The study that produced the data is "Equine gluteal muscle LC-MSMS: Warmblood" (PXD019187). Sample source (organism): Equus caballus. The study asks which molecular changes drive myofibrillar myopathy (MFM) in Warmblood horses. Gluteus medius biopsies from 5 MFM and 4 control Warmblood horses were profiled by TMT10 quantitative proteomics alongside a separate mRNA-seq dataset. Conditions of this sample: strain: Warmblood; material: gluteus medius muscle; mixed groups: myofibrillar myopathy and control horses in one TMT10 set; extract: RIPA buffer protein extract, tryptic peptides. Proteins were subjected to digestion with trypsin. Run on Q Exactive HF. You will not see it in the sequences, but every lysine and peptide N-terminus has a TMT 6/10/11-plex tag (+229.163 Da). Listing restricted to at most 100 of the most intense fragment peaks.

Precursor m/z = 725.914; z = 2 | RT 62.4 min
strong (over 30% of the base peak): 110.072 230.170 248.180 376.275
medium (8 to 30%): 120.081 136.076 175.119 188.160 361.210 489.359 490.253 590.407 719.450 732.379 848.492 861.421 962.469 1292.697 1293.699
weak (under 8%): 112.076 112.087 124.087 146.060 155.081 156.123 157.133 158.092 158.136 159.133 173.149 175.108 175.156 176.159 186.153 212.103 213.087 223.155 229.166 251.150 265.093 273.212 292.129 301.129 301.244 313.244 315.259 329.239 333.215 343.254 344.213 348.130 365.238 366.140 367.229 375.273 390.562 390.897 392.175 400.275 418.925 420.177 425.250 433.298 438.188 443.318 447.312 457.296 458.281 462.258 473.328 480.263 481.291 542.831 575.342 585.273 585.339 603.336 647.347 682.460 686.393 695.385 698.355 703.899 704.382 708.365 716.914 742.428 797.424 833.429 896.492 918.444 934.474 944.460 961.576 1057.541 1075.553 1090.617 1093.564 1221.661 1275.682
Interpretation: MELEETIK [0.99]
Mods: only the fixed ones; Monoisotopic mass: 1449.8155 Da; Protein's organism: Equus caballus
Identified fragments:
230.170,tag ion
333.215,a1
361.210,b1
376.275,y1
462.258,a2
481.291,y6^2
489.359,y2
490.253,b2
575.342,a3
590.407,y3
603.336,b3
704.382,a4
716.914,precursor-H2O^2
719.450,y4
732.379,b4
833.429,a5
848.492,y5
861.421,b5
934.474,a6
944.460,b6-H2O
961.576,y6
962.469,b6
1057.541,b7-H2O
1075.553,b7
1090.617,y7